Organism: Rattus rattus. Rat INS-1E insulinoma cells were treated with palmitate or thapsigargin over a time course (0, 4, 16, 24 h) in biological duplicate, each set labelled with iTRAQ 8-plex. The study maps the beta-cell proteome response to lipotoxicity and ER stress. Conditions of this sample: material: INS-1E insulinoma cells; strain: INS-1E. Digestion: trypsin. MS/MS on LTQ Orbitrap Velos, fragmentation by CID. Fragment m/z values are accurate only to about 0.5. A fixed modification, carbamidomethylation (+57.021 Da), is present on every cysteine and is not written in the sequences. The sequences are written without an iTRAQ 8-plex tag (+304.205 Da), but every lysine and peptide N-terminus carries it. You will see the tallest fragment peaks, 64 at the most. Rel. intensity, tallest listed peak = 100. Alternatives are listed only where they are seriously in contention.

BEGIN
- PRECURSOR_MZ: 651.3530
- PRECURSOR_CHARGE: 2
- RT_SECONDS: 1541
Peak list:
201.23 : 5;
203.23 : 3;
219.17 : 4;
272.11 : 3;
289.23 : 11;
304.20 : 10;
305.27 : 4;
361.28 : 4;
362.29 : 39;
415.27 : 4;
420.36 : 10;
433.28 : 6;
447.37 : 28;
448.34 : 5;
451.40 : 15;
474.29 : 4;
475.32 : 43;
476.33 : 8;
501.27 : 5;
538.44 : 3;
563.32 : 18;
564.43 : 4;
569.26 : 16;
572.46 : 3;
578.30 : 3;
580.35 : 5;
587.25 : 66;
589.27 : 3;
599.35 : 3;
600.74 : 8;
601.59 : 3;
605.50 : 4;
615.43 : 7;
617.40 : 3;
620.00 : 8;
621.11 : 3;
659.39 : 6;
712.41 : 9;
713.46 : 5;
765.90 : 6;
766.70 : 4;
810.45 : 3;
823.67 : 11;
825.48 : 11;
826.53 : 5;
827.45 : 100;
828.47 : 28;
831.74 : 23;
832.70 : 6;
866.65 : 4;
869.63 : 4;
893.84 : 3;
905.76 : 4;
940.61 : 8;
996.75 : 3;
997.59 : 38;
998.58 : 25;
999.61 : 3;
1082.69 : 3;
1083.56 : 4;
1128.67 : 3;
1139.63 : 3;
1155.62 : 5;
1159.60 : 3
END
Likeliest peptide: GIPAPEEER
Confidence: 99%
PTMs: only the fixed ones; Formula: C49[13C]7H92N15[15N]O19; Theoretical neutral mass: 1300.6930 Da; Matched intensity: 44%; Measured neutral mass: 1300.691 Da
Fragment assignments: 304.20 = y2, 362.29 = b1, 415.27 = y3-H2O, 433.28 = y3, 447.37 = a2, 475.32 = b2, 476.33 = b2 isotope, 572.46 = b3, 615.43 = a4, 659.39 = y5, 712.41 = y6-H2O, 713.46 = y6-H2O isotope, 810.45 = y7-NH3, 827.45 = y7, 828.47 = y7 isotope, 869.63 = b6, 940.61 = y8